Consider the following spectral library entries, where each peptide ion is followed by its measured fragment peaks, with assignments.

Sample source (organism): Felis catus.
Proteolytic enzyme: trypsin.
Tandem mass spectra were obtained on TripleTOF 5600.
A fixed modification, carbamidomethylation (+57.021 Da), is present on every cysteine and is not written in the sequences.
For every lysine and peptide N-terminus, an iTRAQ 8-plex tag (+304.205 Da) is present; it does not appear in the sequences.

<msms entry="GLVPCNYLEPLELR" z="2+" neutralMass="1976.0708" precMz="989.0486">
<mass_to_charge>143.103 145.101 175.118 201.182 219.191 221.196 288.207 305.211 362.234 447.307 447.327 475.315 476.307 507.209 535.202 546.371 546.397 573.377 574.354 574.386 574.422 575.378 610.364 627.375 627.392 627.404 777.309 869.513 967.560 1146.630 1312.747 1350.680 1350.747 1386.698 1403.608 1403.654 1403.690 1403.719 1403.737 1404.676</mass_to_charge>
<I>9 7 8 10 6 5 16 9 28 6 25 77 5 6 7 8 17 5 5 72 5 7 6 28 10 10 9 9 7 6 5 10 6 6 8 41 100 61 85 18</I>
<ann>"" "" "y1+" "" "" "" "y2+" "cleaved tag" "b1+" "" "a2+" "b2+" "" "" "" "" "a3+" "" "" "b3+" "" "" "y5-NH3+" "y5+" "" "" "" "y7+" "" "y9+" "" "b9+" "" "y11-NH3+" "" "" "y11+" "" "" ""</ann>
</msms>
Assignment confidence: confident

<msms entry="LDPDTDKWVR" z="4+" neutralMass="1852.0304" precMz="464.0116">
<mass_to_charge>110.072 136.074 139.085 141.090 147.107 149.114 157.099 158.093 159.103 175.118 185.092 190.153 201.182 203.182 205.188 213.086 219.193 221.192 223.200 274.187 305.199 305.205 305.214 323.220 418.291 451.328 460.259 460.273 500.287 533.317 533.340 588.367 804.434 892.561 919.459 1017.520 1075.563 1108.635 1223.653 1320.707</mass_to_charge>
<I>16 10 26 21 18 17 13 11 13 47 20 11 18 41 42 14 14 16 19 14 29 100 26 16 53 10 16 20 11 45 22 16 18 26 13 10 11 29 21 24</I>
<ann>"" "" "" "" "" "" "" "y1-NH3+" "" "y1+" "" "" "" "" "" "" "" "" "" "y2+" "" "" "" "" "b1+" "" "" "y3+" "" "b2+" "" "" "" "y4+" "" "" "" "y6+" "y7+" "y8+"</ann>
</msms>
Assignment confidence: confident

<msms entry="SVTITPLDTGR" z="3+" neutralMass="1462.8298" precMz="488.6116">
<mass_to_charge>158.092 175.119 183.149 187.144 201.182 203.182 211.144 215.113 215.140 219.196 289.164 305.208 316.168 326.172 333.188 362.223 362.236 364.251 374.230 392.245 445.309 448.216 463.306 463.324 473.302 491.295 491.313 548.311 548.333 561.301 564.359 574.346 592.349 592.380 641.321 658.348 658.352 715.360 759.405 872.469</mass_to_charge>
<I>19 29 27 11 14 9 8 14 10 7 12 18 13 16 90 10 9 6 57 73 10 40 16 7 18 18 40 9 14 32 7 82 47 17 7 100 8 7 16 6</I>
<ann>"y1-NH3+" "y1+" "int. PL-CO" "int. TI-CO" "" "" "int. PL" "y2-NH3+" "int. TI" "" "" "" "" "int. PLD" "y3+" "" "" "a1+" "" "b1+" "" "y4+" "" "a2+" "b2-H2O+" "" "b2+" "" "" "y5+" "" "b3-H2O+" "" "" "y6-NH3+" "" "y6+" "" "y7+" ""</ann>
</msms>
Assignment confidence: confident